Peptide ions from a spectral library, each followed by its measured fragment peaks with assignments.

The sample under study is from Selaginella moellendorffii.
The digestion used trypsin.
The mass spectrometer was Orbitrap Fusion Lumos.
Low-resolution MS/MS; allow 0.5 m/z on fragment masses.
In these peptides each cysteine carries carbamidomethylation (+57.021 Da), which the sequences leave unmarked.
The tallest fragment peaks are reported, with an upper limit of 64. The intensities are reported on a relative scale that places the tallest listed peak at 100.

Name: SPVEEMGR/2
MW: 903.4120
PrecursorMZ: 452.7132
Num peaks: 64
157.13 5
185.06 5
187.16 2
201.17 2
232.29 3 y2
284.27 11 b3
355.07 2
360.68 17 y6++
361.32 6
363.26 12 y3
364.35 2 y3 isotope
365.43 3
366.31 12
373.32 3
375.32 4
385.29 3 a4
386.74 2
399.65 3
400.47 4
404.06 3
409.46 51 y7++
413.26 15 b4
414.30 3 b4 isotope
427.72 4
429.03 2
431.10 3
432.30 3
433.26 2
434.55 12
435.42 7
440.16 5
440.97 3
441.87 4
443.18 20
444.17 100 precursor-H2O++
444.96 6
446.58 4
491.58 2
492.38 30 y4
493.34 8 y4 isotope
507.23 2
533.48 9
542.35 8 b5
543.36 3 b5 isotope
571.56 6
572.53 3
586.72 4
590.30 2
603.43 3 y5-H2O
621.39 67 y5
622.29 25 y5 isotope
630.47 3
662.58 5
673.50 3 b6
688.56 3
689.64 8
690.58 4
701.57 3
703.64 2
704.57 5
720.52 45 y6
721.50 16 y6 isotope
749.55 16
806.62 13
Confidence in the match: 99%

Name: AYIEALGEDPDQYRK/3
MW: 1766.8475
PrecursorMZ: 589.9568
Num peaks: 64
207.19 4 a2
235.08 5 b2
249.16 1
277.28 2
329.22 2
348.27 2
403.94 5 y6++
461.43 1
477.42 3 b4
501.47 1
512.14 19 y13+++
512.99 3
525.81 2 y8++
526.43 2
530.59 1
532.61 2
533.34 2
536.13 1
540.76 1
545.50 2
548.43 5 b5
549.55 1 b5 isotope
551.92 2
554.50 37 y9++
555.41 5
566.69 4
568.45 1
570.76 2
571.56 4
572.48 4
574.65 2
576.14 1
577.68 5
578.50 3
580.64 4
581.54 3
584.29 1
611.15 13 y10++
612.16 2
646.62 20 y11++
647.45 4
661.50 11 b6
662.42 2 b6 isotope
673.02 1
683.64 3
686.95 1
702.15 1
705.40 2
711.21 62 y12++
712.04 6
718.58 2
728.56 1
759.40 1
767.71 100 y13++
768.53 19
769.47 2
806.58 1
834.61 1
849.07 1
849.80 3
901.69 10
902.69 5
903.83 1
962.70 2
Confidence in the match: 99%

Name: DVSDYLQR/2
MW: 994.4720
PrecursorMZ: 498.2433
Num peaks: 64
187.10 11 a2
215.17 18 b2
302.25 3 b3
303.61 3
312.23 4
366.94 3
391.59 8
416.09 9
417.37 5 b4
452.44 3
457.21 4
460.89 9
462.17 6
468.15 4
472.51 3
474.77 3
475.62 5
477.21 7
479.60 15
480.30 18
480.96 12
481.82 4
483.78 13
485.56 4
486.46 5
489.19 27 precursor-H2O++
489.83 25
490.50 4
491.87 11
493.09 4
510.65 4
511.72 3
533.51 3
553.01 6
565.70 4
571.87 3
579.48 11 y4
580.42 5
587.17 3
592.13 4
602.35 3
609.43 3
612.80 3
622.33 4
624.40 5
626.66 3
629.94 3
639.80 4
641.12 3
646.97 6
688.83 4
693.47 8 b6
694.55 15 y5
695.47 4 y5 isotope
735.40 4
755.65 3
763.55 7 y6-H2O
770.64 3
779.53 3
781.57 100 y6
782.54 36 y6 isotope
783.29 4
821.55 4 b7
867.59 3
Confidence in the match: 99%

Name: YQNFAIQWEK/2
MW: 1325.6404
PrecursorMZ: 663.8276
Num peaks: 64
292.21 14 b2
462.22 19 y3
484.16 8
521.50 11
524.99 11
553.35 9 b4
561.04 16
563.30 7
579.48 12
581.64 8
582.38 7 y9++
590.44 26 y4
599.38 8
606.46 11 b5-H2O
610.57 8
624.42 16 b5
626.94 9
630.48 12
632.51 10
633.62 9
634.68 14
636.75 9
639.96 7
641.82 9
645.42 26
646.52 63
647.48 7
648.30 12
649.51 7
650.56 8
651.56 16
652.49 11
653.63 14
654.71 67 precursor-H2O++
655.47 40
656.16 11
703.53 17 y5
706.85 15
708.63 8
711.44 7
720.64 7 b6-NH3
721.88 9
725.35 11
737.59 10 b6
774.58 39 y6
775.70 19 y6 isotope
802.35 8
823.95 7
826.75 7
832.63 7
857.34 8
862.43 7
863.63 8
865.64 14 b7
899.78 7
921.74 19 y7
922.72 11 y7 isotope
966.77 7
967.74 8
1035.75 100 y8
1036.71 34 y8 isotope
1081.78 8
1126.73 8
1174.76 7
Confidence in the match: 99%

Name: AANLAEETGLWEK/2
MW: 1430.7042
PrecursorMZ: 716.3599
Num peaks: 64
462.48 23 y3
575.57 14 y4
578.17 59
597.82 26
607.57 65
609.82 12
616.30 24
617.05 13
632.53 20 y5
635.58 11
645.61 23 y11++
652.15 12
659.88 18
668.34 16
672.36 11
679.67 13
682.84 15
685.71 11
688.70 17
689.83 21
692.80 10
695.48 27
697.24 12
698.44 100
699.18 31
700.39 16
701.89 19
703.47 14
704.45 42
706.27 13
707.32 85 precursor-H2O++
708.02 21
708.63 11
733.60 13 y6
800.54 14 b8
801.50 10
812.78 25
829.84 11
837.57 11
838.85 13
840.65 17
845.28 11
848.48 10
855.23 12
862.02 11
862.73 23 y7
883.57 11
888.77 21
893.84 10
896.30 42
898.47 13
906.70 15
953.65 15 b10-NH3
970.68 21 b10
971.77 12 b10 isotope
973.86 11
991.67 48 y8
992.76 26 y8 isotope
1000.76 11
1062.74 36 y9
1063.74 23 y9 isotope
1156.79 23 b11
1157.78 12
1231.97 15
Confidence in the match: 99%

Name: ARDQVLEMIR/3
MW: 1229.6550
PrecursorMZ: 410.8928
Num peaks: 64
219.35 7
244.26 10
271.77 21
272.41 6
285.54 16
288.38 12 y2
302.23 6
324.46 79
325.37 36
328.45 15
329.37 6
331.20 25
331.88 16
333.72 13
342.33 77 b6++
349.54 10
373.32 7
375.40 6
380.78 7 y6++
384.74 8
386.28 7
388.77 9
389.55 14
390.44 8
392.31 22
393.33 47
394.62 14
398.55 29
399.52 24
401.45 64 y3-H2O
402.42 100
404.24 13
405.09 18
419.32 13 y3
441.61 6
463.57 6
471.26 8 b4
472.47 18 b8++
480.51 6
509.57 10
515.72 8
519.48 9
528.76 9
547.17 6
548.35 75 y4
549.36 34 y4 isotope
550.38 9
561.59 9
570.47 36 b5
571.46 15 b5 isotope
577.50 23
578.31 26
579.51 8
593.53 6
603.41 6
645.33 7
647.68 8
648.53 7
649.53 28
650.61 6
661.58 40 y5
662.49 8 y5 isotope
663.40 10
683.66 5 b6
Confidence in the match: 98%